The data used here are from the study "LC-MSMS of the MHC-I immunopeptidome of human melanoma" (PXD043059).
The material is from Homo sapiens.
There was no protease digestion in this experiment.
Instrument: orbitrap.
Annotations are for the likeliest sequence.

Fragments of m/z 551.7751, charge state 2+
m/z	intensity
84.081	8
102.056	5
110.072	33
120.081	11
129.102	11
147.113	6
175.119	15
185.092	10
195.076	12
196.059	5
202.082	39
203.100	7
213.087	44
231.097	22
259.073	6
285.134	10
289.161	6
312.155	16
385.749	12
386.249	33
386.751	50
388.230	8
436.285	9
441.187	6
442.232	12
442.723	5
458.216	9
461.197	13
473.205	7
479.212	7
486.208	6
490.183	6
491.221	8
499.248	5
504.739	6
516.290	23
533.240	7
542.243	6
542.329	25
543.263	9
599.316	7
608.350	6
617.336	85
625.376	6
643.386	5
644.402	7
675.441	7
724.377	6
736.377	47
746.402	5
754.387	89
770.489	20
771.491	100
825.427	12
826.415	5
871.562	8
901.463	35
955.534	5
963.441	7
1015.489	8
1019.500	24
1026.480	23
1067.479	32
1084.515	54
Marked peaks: y1 175.119, y2 289.161, y3 388.230, y4 516.290, y5 617.336, y6 754.387, y7 901.463, b2 202.082, b4 486.208, y5-H2O 599.316, y6-H2O 736.377, y7-H2O(2+) 442.232, y7-NH3(2+) 442.723, y8-H2O(2+) 499.248, a4 458.216, precursor-NH3(2+) 543.263, immonium H 110.072, immonium F 120.081
Candidates, best first:
* SNFHTQVNR (0.99)
Matched intensity: 39%; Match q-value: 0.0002; Species: Homo sapiens; Precursor neutral mass: 1101.536 Da